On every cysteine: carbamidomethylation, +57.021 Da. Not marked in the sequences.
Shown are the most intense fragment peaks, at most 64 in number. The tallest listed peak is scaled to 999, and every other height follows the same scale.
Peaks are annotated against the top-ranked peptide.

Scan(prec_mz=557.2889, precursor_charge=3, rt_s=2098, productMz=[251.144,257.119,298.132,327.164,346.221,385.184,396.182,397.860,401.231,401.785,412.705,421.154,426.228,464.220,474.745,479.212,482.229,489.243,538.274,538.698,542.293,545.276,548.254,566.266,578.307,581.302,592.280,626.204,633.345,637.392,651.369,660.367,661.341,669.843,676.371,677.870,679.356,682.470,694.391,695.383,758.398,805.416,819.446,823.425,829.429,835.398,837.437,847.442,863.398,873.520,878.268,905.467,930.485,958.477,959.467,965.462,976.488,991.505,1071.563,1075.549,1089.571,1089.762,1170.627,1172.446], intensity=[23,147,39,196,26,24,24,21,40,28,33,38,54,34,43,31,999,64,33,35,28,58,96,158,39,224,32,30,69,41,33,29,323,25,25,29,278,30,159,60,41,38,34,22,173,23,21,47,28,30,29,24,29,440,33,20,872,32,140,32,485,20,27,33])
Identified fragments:
mz,ion
385.184,y3
482.229,y4
581.302,y5
694.391,y6
823.425,y7
991.505,y9
677.870,y12^2
566.266,b4
679.356,b5
847.442,b7
976.488,b8
1089.571,b9
464.220,y4-18
676.371,y6-18
805.416,y7-18
548.254,b4-18
661.341,b5-18
758.398,b6-18
829.429,b7-18
958.477,b8-18
1071.563,b9-18
1170.627,b10-18
538.274,a4
819.446,a7
327.164,int. PQT
What it could be:
- EWLHLPAEIVPQTH	high, 99%
Intensity explained: 77%
Backbone bonds with an ion: 8 of 13
Protein: Plectin/eS10 N-terminal domain-containing protein (PDIGIT_LOCUS1496, A0A9W4XQ23)
Residues: 164-177

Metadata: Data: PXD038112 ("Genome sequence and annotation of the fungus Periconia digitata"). The sample was obtained from Periconia digitata. Recorded for this sample: strain: Y3 (CNCM I-4278); material: mycelium. The proteins were cleaved with trypsin. The instrument was timsTOF Pro.